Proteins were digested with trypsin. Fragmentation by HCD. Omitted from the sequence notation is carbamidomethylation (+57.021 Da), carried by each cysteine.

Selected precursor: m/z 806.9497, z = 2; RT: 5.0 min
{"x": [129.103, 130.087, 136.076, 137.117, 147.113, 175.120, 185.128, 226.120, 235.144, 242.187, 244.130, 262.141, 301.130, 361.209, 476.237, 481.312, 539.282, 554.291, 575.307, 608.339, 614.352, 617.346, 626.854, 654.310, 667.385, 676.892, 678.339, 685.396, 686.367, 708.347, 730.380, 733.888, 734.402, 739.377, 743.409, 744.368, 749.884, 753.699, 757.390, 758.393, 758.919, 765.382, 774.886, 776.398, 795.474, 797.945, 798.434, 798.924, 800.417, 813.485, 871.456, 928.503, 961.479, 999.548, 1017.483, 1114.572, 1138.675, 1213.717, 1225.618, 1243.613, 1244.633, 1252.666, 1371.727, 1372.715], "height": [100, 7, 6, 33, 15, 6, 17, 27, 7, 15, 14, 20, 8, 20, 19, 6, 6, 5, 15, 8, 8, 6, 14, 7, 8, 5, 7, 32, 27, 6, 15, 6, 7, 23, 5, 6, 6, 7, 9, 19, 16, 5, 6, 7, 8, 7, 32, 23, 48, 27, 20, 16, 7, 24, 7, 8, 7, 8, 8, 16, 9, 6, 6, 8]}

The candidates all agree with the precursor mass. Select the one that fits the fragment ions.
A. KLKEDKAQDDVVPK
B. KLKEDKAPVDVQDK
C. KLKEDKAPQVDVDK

C, that is, KLKEDKAPQVDVDK. Number of matched b and y ions: 12 for A, 13 for B and 16 for C.

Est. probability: 99%
Peak assignments: [(147.11, "y1"), (262.14, "y2"), (361.21, "y3"), (476.24, "y4"), (575.31, "y5"), (800.42, "y7"), (871.46, "y8"), (999.55, "y9"), (1114.57, "y10"), (1243.61, "y11"), (1371.73, "y12"), (686.37, "y12(2+)"), (242.19, "b2"), (614.35, "b5"), (813.49, "b7"), (626.85, "b11(2+)"), (129.10, "y1-18"), (130.09, "y1-17"), (244.13, "y2-18"), (1225.62, "y11-18"), (481.31, "b4-18"), (795.47, "b7-18"), (667.39, "b12-18(2+)"), (797.95, "p-18(2+)"), (798.43, "p-17(2+)"), (226.12, "internal-PQ"), (539.28, "internal-PQVDV"), (654.31, "internal-PQVDVD")]